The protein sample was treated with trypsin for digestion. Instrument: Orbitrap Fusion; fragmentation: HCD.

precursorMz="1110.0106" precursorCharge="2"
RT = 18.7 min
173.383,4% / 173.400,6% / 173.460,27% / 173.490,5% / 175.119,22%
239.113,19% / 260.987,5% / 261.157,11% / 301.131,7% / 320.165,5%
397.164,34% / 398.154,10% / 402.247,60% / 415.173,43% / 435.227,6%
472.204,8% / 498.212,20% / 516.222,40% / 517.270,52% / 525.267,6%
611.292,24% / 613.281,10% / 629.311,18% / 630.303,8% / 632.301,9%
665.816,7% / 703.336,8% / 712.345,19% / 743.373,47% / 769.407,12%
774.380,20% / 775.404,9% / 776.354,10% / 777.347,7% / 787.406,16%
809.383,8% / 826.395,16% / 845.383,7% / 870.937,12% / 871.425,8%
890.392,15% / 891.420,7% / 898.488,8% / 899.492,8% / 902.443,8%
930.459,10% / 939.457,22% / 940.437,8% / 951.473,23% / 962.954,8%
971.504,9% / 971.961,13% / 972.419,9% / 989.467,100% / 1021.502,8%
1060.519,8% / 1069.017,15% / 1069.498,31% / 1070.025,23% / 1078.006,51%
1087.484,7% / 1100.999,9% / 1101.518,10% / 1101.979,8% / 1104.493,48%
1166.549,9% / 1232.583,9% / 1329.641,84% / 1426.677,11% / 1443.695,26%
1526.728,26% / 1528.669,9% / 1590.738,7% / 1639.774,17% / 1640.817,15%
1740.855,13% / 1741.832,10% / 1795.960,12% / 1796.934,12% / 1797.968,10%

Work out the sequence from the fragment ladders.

The precursor has m/z 1110.0106 and charge 2+, which gives a neutral mass of 2218.007 Da.

y-ion series, C-terminus onward, starting at 19.018 (water plus a proton):
y1 175.119: +156.101 = R
y3 402.247: +227.128 = a gap that may be A + R, or L/I + N, or Q + V (this step gives no order)
y4 517.270: +115.023 = D
y5 632.301: +115.031 = D
y6 703.336: +71.035 = A
y7 774.380: +71.044 = A
y8 902.443: +128.063 = Q
y9 989.467: +87.024 = S
y10 1104.493: +115.026 = D
y11 1232.583: +128.090 = K
y12 1329.641: +97.058 = P
y13 1443.695: +114.054 = N
y14 1590.738: +147.043 = M(+15.99)
What is left from the last y ion to MH+: 628.28 = residues not identified by this step

The b ladder begins at 1.007 (a proton) and is read from the N-terminus:
b 415.173: +414.166 = residues not identified by this step
b 516.222: +101.049 = T
b 629.311: +113.089 = L/I
b 776.354: +147.043 = M(+15.99)
b 890.392: +114.038 = N

That gives [414.166]TLM(+15.99)NPKDSQAADD[227.128]R; these steps do not settle the rest. Any L could be I.

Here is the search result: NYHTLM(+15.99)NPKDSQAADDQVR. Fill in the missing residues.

NYH accounts for the 414.166 gap (calc. 414.165).
QV accounts for the 227.128 gap (calc. 227.127).
Whole peptide: calculated 2218.007 Da, measured 2218.007.

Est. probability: 99%
Assignments:
y1+: 175.119
y3+: 402.247
y4+: 517.270
y5+: 632.301
y6+: 703.336
y7+: 774.380
y8+: 902.443
y9+: 989.467
y10+: 1104.493
y11+: 1232.583
y12+: 1329.641
y13+: 1443.695
y14+: 1590.738
b3+: 415.173
b4+: 516.222
b5+: 629.311
b6+: 776.354
b7+: 890.392
y9-NH3+: 972.419
y10-NH3+: 1087.484
y13-NH3+: 1426.677
y14-CH4SO+: 1526.728
y16-CH4SO+: 1740.855
y17-NH3++: 962.954
b3-H2O+: 397.164
b3-NH3+: 398.154
b4-H2O+: 498.212
b5-H2O+: 611.292
b6-CH4SO+: 712.345
parent-H2O++: 1100.999
parent-NH3++: 1101.518
internal HT: 239.113
internal YH: 301.131